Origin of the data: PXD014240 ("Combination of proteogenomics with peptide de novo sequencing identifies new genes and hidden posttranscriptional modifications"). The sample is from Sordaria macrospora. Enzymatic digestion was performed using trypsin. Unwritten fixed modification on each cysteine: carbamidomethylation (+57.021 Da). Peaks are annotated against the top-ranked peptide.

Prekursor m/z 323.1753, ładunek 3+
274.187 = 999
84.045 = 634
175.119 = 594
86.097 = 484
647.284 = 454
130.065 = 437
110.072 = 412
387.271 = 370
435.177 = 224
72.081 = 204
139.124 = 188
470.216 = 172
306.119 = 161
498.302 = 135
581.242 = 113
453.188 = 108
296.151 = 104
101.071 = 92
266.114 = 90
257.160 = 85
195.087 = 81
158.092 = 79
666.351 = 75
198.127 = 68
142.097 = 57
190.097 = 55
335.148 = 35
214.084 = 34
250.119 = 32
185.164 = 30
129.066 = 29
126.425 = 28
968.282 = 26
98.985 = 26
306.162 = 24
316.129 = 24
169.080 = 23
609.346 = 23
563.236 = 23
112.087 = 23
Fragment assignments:
274.187 → y2
84.045 → imm E-H2O
175.119 → y1
86.097 → imm L/I
110.072 → imm H
387.271 → y3
435.177 → b3-H2O
72.081 → imm V
498.302 → y4-NH3
581.242 → b4
453.188 → b3
296.151 → a2
101.071 → imm Q
257.160 → y2-NH3
158.092 → y1-NH3
316.129 → internal WE
563.236 → b4-H2O
112.087 → imm R-NH3
Top candidate: HWEQLVR 98%
PTMs: none
Calculated monoisotopic mass: 966.5035 Da
Intensity explained: 69%
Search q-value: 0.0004
Protein: Peptidase A1 domain-containing protein (SMACR_07843, A0A8S8ZLD4)
Protein positions: 84-90
Protein's organism: Sordaria macrospora
Neutral mass: 966.504 Da